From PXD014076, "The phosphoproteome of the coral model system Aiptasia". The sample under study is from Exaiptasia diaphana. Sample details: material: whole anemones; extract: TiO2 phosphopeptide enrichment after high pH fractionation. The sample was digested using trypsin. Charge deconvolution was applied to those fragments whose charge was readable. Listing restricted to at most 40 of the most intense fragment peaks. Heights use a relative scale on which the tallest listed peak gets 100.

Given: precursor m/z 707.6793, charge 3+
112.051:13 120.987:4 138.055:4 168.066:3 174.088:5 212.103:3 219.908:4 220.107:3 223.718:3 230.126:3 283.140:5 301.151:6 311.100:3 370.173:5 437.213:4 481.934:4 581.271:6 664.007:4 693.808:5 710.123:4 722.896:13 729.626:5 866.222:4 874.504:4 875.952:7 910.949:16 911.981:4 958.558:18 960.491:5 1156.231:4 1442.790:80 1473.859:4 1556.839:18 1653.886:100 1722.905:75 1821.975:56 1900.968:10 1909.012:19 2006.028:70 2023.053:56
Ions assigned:
* 958.558 = y8
* 1442.790 = y13
* 1556.839 = y14 +N
* 1653.886 = y15 +P
* 910.949 = y16(2+) +S(+79.97)
* 960.491 = y17(2+) +V
* 301.151 = b3 +NSV
* 1722.905 = y16-98
* 1821.975 = y17-98
* 1909.012 = y18-98
* 283.140 = b3-18
* 370.173 = b4-98
* 581.271 = b6-98
* 174.088 = a2
* 212.103 = int(PN)
* 437.213 = int(QPPN)
Best hit: NSVS(+79.97)PNPTASQPPNRPHLK
Confidence: 0.90
Mods: phosphorylation on S4
Monoisotopic mass: 2120.0164 Da
Mass error: -0.2 ppm
Bond coverage: 6 of 18
Protein's organism: Exaiptasia diaphana